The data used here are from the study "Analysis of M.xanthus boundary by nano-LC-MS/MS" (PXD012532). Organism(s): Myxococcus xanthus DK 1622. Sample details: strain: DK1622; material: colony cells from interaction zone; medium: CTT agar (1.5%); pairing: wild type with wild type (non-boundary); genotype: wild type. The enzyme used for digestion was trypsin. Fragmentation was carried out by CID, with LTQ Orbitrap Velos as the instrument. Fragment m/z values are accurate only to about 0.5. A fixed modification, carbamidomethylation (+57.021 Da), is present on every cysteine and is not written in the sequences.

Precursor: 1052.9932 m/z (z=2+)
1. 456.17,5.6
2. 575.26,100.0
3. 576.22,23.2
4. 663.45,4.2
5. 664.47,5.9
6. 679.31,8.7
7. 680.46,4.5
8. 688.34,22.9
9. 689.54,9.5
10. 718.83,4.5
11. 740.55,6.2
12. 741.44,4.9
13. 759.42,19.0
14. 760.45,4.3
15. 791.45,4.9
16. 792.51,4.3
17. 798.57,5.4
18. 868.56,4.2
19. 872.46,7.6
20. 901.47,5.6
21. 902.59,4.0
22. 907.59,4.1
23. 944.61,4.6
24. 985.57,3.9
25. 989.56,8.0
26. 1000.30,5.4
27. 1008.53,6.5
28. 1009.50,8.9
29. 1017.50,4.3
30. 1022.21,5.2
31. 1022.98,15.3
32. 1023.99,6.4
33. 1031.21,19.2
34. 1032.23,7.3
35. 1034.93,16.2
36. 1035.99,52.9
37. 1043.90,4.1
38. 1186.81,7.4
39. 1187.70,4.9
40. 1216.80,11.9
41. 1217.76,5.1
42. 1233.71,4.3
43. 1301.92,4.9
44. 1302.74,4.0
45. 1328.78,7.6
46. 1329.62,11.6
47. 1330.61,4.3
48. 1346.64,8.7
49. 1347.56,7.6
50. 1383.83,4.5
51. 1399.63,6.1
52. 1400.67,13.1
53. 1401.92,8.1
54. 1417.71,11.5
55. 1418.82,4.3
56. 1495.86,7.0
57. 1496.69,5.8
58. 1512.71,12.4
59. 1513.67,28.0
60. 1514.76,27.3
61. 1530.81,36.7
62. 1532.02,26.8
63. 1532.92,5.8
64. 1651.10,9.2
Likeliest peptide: QQATCNTDSNLLAIPESSR
Probability correct: 0.90
Runners-up: -
Molecular formula: C84H141N27O34S
Calculated mass: 2103.9855 Da
Mass error: -6.5 ppm
Intensity explained: 53%
Cleavages seen: 6 of 18
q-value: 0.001
From protein: TonB-dependent transporter Oar (oar, P38370)
Location: 722-740
Organism: Myxococcus xanthus
Order not shown by the fragments: Q1-D8, S9-N10, P15-R19
Matched peaks:
1. 456.17,5.6 unknown
2. 575.26,100.0 y(5)
3. 576.22,23.2 y(5) 13C
4. 663.45,4.2 unknown
5. 664.47,5.9 unknown
6. 679.31,8.7 unknown
7. 680.46,4.5 unknown
8. 688.34,22.9 y(6)
9. 689.54,9.5 y(6) 13C
10. 718.83,4.5 unknown
11. 740.55,6.2 unknown
12. 741.44,4.9 unknown
13. 759.42,19.0 y(7)
14. 760.45,4.3 y(7) 13C
15. 791.45,4.9 unknown
16. 792.51,4.3 unknown
17. 798.57,5.4 unknown
18. 868.56,4.2 unknown
19. 872.46,7.6 y(8)
20. 901.47,5.6 b(8)-H2O
21. 902.59,4.0 b(8)-H2O 13C
22. 907.59,4.1 unknown
23. 944.61,4.6 unknown
24. 985.57,3.9 y(9)
25. 989.56,8.0 unknown
26. 1000.30,5.4 unknown
27. 1008.53,6.5 unknown
28. 1009.50,8.9 unknown
29. 1017.50,4.3 unknown
30. 1022.21,5.2 unknown
31. 1022.98,15.3 unknown
32. 1023.99,6.4 unknown
33. 1031.21,19.2 unknown
34. 1032.23,7.3 unknown
35. 1034.93,16.2 unknown
36. 1035.99,52.9 unknown
37. 1043.90,4.1 unknown
38. 1186.81,7.4 y(11)
39. 1187.70,4.9 y(11) 13C
40. 1216.80,11.9 unknown
41. 1217.76,5.1 unknown
42. 1233.71,4.3 unknown
43. 1301.92,4.9 unknown
44. 1302.74,4.0 unknown
45. 1328.78,7.6 unknown
46. 1329.62,11.6 b(12)-NH3
47. 1330.61,4.3 b(12)-NH3 13C
48. 1346.64,8.7 b(12)
49. 1347.56,7.6 b(12) 13C
50. 1383.83,4.5 unknown
51. 1399.63,6.1 b(13)-H2O
52. 1400.67,13.1 b(13)-NH3
53. 1401.92,8.1 unknown
54. 1417.71,11.5 b(13)
55. 1418.82,4.3 b(13) 13C
56. 1495.86,7.0 unknown
57. 1496.69,5.8 unknown
58. 1512.71,12.4 b(14)-H2O
59. 1513.67,28.0 b(14)-NH3
60. 1514.76,27.3 b(14)-NH3 13C
61. 1530.81,36.7 b(14)
62. 1532.02,26.8 unknown
63. 1532.92,5.8 unknown
64. 1651.10,9.2 unknown